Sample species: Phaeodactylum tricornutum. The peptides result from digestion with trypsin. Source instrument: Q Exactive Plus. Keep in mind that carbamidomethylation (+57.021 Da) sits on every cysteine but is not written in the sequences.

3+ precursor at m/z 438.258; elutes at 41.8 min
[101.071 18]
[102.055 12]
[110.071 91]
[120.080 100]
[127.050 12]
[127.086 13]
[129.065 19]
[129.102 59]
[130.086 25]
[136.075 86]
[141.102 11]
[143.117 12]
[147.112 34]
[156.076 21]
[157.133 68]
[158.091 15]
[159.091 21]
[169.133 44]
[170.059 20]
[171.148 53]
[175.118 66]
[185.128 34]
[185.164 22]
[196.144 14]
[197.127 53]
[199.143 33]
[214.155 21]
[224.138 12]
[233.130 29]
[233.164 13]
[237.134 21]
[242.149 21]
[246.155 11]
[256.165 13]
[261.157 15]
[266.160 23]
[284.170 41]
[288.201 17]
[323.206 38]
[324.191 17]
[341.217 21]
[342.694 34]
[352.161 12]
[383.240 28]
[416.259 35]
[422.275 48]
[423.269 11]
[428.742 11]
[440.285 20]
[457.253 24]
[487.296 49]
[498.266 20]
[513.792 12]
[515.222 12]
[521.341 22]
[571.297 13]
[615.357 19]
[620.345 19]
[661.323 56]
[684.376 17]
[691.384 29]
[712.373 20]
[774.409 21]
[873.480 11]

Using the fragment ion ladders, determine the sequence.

Taking the precursor at m/z 438.258 with its charge of 3+, we get a neutral mass of 1311.752 Da.

y series, reading in from the C-terminus, initial value water plus a proton (19.018):
y1 147.112: +128.094 = K
y2 284.170: +137.058 = H
y3 383.240: +99.070 = V
y4 498.266: +115.026 = D
y5 661.323: +163.057 = Y
y6 774.409: +113.086 = L/I
y7 873.480: +99.071 = V
How far from the last y ion to MH+? 439.28 = a stretch that the mass alone does not identify

Starting from a proton (1.007), the b series reads from the N-terminus:
b2 242.149: +241.142 = possibly L/I + Q
b3 341.217: +99.068 = V
b4 440.285: +99.068 = V

These steps get as far as [241.142 Da]VVVLYDVHK, leaving the gaps open. Each L may be isoleucine.

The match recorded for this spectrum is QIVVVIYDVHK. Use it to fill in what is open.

241.142 Da is QI, whose residues add up to 241.143.
Whole peptide: calculated 1311.755 Da, measured 1311.752.

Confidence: near certain, 99%
Explained peaks: 101.071 a1 | 110.071 imm(H) | 129.102 y1-18 | 130.086 y1-17 | 136.075 imm(Y) | 147.112 y1 | 214.155 a2 | 224.138 b2-18 | 242.149 b2 | 266.160 y2-18 | 284.170 y2 | 323.206 b3-18 | 324.191 b3-17 | 341.217 b3 | 352.161 internal DVH | 383.240 y3 | 422.275 b4-18 | 440.285 b4 | 498.266 y4 | 515.222 internal YDVH | 521.341 b5-18 | 661.323 y5 | 774.409 y6 | 873.480 y7